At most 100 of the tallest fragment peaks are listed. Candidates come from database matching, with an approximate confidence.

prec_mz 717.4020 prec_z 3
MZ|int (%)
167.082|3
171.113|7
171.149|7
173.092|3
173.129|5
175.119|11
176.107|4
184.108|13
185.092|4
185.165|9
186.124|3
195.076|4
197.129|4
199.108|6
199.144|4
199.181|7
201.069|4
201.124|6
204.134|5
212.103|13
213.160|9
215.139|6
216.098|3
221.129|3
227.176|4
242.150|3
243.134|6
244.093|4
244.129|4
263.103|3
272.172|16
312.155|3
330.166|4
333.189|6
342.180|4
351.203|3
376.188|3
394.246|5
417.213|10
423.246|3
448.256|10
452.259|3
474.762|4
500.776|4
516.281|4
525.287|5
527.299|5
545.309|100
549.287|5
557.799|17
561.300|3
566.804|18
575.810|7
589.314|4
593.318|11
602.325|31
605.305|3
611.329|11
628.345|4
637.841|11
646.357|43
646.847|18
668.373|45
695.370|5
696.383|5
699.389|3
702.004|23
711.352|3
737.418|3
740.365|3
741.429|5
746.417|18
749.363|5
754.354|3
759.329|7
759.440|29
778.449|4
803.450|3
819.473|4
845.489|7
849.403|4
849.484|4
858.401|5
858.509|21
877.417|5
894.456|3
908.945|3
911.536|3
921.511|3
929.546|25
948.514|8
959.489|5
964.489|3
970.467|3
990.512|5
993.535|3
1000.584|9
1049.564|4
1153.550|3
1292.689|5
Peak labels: 545.31 is y5, 646.36 is y6, 602.33 is b12-H2O++, 759.44 is y7, 929.55 is y9, 858.51 is y8, 646.85 is b13++, 566.80 is b11-H2O++, 212.10 is b2, 184.11 is a2, 611.33 is b12++, 637.84 is b13-H2O++, 448.26 is y4, 1000.58 is y10, 213.16 is VL internal, 185.17 is VL-CO internal, 948.51 is b9, 171.11 is AV internal, 575.81 is b11++, 199.11 is PT internal, 215.14 is TL internal, 243.13 is LE internal, 204.13 is y2, 1292.69 is b13, 741.43 is y7-H2O, 525.29 is b10++, 394.25 is PPAK internal, 696.38 is b14++, 628.35 is y6-H2O, 197.13 is TL-H2O internal, 819.47 is b8, 516.28 is b10-H2O++, 474.76 is b9++, 195.08 is b2-NH3, 342.18 is PPF internal, 1049.56 is b10, 244.13 is TAA internal, 176.11 is y3++, 186.12 is y2-H2O, 173.09 is TA internal, 242.15 is AAV internal, 993.54 is b20-H2O++, 803.45 is b16++, 351.20 is y3, 911.54 is y9-H2O
Proposed peptide: NPPAKPTLETTAAVLTPPFGK (99%)
Calculated mass: 2149.1783 Da
Precursor error: +2.7 ppm
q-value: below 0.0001
Source protein: Fiery mountain, isoform D (fmt, M9PEH8)
Position in protein: 343-363
Measured neutral mass: 2149.184 Da
Order taken from the database: N1-P2, P3-L8, G20-K21

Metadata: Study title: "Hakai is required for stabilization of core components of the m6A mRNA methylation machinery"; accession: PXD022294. This sample is of Drosophila melanogaster origin. Cleavage enzyme: trypsin. Spectra were recorded on Q Exactive Plus using HCD fragmentation.